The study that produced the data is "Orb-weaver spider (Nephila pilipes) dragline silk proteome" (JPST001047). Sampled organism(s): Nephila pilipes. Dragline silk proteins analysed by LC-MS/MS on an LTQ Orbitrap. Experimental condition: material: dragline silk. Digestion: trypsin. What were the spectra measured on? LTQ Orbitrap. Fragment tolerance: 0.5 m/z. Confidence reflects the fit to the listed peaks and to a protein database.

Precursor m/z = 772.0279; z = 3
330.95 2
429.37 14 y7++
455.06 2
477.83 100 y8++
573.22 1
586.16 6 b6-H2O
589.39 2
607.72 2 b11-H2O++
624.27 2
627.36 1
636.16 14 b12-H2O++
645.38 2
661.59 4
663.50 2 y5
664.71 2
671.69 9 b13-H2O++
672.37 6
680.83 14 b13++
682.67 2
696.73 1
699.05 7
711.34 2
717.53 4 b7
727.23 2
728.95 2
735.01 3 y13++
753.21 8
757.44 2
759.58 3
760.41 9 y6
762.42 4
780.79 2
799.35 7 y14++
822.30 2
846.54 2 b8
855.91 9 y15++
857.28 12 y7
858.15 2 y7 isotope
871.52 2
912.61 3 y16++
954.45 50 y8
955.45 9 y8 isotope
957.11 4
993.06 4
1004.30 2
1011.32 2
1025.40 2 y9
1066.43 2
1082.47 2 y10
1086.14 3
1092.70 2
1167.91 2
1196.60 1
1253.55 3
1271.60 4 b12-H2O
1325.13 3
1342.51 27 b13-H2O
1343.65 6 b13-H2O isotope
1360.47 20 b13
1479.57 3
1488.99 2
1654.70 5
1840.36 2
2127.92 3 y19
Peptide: EGGSC(cam)LLEEEKGAPPPVQC(cam)EK
Posterior probability: 99%
Other candidates: none
Modifications: carbamidomethylation on C5 and carbamidomethylation on C19
Bond coverage: 11 of 20
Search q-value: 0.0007
Protein: Uncharacterized protein (NCL1_48740, A0A8X6TC39)
Organism: Nephila pilipes
Observed mass: 2313.062 Da
Stretches of unproven order: E1-G2, G3-C5, E9-K11, V17-K21